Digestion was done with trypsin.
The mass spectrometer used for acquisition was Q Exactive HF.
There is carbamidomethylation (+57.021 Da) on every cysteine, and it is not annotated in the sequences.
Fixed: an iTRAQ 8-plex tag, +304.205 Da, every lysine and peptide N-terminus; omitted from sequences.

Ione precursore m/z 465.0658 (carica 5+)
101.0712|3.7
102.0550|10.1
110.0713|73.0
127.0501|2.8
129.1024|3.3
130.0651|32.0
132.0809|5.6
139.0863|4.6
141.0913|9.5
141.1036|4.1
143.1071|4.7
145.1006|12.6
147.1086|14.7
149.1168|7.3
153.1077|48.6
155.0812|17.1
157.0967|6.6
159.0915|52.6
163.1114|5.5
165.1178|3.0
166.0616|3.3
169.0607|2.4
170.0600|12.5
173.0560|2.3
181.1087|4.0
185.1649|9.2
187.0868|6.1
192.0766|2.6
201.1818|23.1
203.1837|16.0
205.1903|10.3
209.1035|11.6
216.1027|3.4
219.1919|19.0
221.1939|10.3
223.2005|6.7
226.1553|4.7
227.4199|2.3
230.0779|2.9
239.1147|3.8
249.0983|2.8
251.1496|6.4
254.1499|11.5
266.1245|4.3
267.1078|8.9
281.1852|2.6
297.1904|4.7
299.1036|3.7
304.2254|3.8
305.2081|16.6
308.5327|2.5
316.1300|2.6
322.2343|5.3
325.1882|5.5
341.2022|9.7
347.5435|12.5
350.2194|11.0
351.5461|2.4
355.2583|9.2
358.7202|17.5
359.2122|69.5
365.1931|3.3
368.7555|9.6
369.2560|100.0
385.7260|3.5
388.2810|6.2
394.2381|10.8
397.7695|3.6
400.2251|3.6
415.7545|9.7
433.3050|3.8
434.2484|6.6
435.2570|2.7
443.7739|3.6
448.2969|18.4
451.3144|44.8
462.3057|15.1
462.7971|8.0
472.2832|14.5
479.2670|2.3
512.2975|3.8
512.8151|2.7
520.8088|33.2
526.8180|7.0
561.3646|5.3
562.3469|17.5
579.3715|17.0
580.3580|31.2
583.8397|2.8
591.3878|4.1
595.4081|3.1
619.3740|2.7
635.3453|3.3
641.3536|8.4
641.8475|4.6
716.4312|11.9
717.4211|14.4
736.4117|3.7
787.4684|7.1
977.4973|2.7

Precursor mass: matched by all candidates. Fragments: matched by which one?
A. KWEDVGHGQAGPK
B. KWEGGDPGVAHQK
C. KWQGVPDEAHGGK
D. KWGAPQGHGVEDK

KWEGGDPGVAHQK, candidate B.

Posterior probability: 0.99
Annotated peaks:
  101.0712 Q immonium
  102.0550 E immonium
  110.0713 H immonium
  129.1024 int(GV-CO)
  155.0812 int(PG)
  157.0967 int(GV)
  159.0915 W immonium
  173.0560 int(GD)
  181.1087 int(AH-CO)
  209.1035 int(AH)
  230.0779 int(GGD)
  254.1499 int(PGV)
  266.1245 int(HQ)
  316.1300 int(WE)
  325.1882 int(PGVA)
  347.5435 y7+++
  358.7202 y3++
  365.1931 int(GVAH)
  369.2560 b1++
  385.7260 y4-NH3++
  394.2381 y4++
  433.3050 y1-H2O
  435.2570 y5-NH3++
  443.7739 y5++
  451.3144 y1
  472.2832 y6++
  512.2975 y7-NH3++
  520.8088 y7++
  526.8180 b3++
  561.3646 y2-H2O
  562.3469 y2-NH3
  579.3715 y2
  583.8397 b5++
  635.3453 y10++
  641.3536 b6++
  716.4312 y3
  787.4684 y4